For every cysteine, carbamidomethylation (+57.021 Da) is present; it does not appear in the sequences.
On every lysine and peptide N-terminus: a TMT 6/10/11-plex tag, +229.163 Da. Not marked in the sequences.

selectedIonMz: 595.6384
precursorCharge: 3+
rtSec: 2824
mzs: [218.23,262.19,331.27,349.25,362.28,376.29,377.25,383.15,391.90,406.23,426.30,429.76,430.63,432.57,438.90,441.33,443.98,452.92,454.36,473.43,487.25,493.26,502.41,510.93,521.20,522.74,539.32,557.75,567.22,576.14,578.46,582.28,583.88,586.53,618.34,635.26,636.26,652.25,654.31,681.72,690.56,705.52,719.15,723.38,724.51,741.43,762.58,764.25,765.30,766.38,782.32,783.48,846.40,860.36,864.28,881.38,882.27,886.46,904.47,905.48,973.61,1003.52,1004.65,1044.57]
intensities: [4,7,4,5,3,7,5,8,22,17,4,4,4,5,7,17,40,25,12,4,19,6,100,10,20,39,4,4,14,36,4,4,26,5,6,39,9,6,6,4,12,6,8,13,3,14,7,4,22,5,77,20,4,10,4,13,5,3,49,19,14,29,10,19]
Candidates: {"PVLDSYVFNDGSSR": 0.99}
Chemical formula: C76[13C]4H122N19[15N]O26 | Share of listed intensity explained: 72% | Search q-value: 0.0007 | Protein's organism: Homo sapiens
Identified fragments: 262.19 = y2; 349.25 = y3; 391.90 = y7²⁺; 406.23 = y4; 426.30 = b2; 441.33 = y8²⁺; 452.92 = b6²⁺; 493.26 = b7-H2O²⁺; 502.41 = b7²⁺; 521.20 = y5; 522.74 = y9²⁺; 539.32 = b3; 576.14 = b8²⁺; 635.26 = y6; 636.26 = y6 isotope; 654.31 = b4; 690.56 = b10²⁺; 719.15 = b11²⁺; 723.38 = b5-H2O; 724.51 = b5-H2O isotope; 741.43 = b5; 765.30 = y7-NH3; 766.38 = y7-NH3 isotope; 782.32 = y7; 783.48 = y7 isotope; 881.38 = y8; 882.27 = y8 isotope; 886.46 = b6-H2O; 904.47 = b6; 905.48 = b6 isotope; 1003.52 = b7; 1004.65 = b7 isotope; 1044.57 = y9

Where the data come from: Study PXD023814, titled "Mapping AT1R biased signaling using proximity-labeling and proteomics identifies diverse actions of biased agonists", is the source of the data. The sample under study is from Homo sapiens. Cleavage enzyme: trypsin. Acquired with CID fragmentation. Fragment tolerance: 0.5 m/z.